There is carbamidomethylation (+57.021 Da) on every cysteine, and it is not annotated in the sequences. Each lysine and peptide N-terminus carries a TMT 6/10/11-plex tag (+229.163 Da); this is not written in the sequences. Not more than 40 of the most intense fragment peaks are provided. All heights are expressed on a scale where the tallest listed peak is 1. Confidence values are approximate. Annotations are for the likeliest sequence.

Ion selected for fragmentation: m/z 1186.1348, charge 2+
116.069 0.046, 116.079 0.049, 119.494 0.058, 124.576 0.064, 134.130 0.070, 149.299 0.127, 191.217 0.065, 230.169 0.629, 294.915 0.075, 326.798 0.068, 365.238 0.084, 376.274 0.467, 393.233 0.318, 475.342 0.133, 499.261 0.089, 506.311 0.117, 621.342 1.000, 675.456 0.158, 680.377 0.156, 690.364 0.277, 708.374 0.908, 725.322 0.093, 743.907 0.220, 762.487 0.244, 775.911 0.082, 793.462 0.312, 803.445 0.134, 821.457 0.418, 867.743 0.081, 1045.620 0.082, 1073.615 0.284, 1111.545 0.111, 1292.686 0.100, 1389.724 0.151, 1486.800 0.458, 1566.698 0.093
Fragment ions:
376.274  y(1) +K
475.342  y(2) +V
675.456  y(4) +SL
762.487  y(5) +S
775.911  y(12)++
393.233  b(1) +Y
506.311  b(2) +L
621.342  b(3) +D
708.374  b(4) +S
821.457  b(5) +I
1486.800  y(12)-CH4SO
743.907  y(12)-CH4SO++
690.364  b(4)-H2O
803.445  b(5)-H2O
365.238  a(1)
680.377  a(4)
793.462  a(5)
230.169  whole tag
Peptide call: YLDSIPPGQFM(+15.99)DSSLVK
Match confidence: 0.85
Chemical formula: C102[13C]8H173N21[15N]2O32S
Mass error: +0.2 ppm
Share of listed intensity explained: 78%

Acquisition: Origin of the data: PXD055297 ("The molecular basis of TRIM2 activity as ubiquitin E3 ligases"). The study covers Homo sapiens and Mus musculus. The sample: method: TMT isobaric labelling, high pH reversed-phase fractionation, nanoLC-MS/MS DDA; fraction: fraction 3. Digestion: trypsin. Note that fragmentation was by HCD.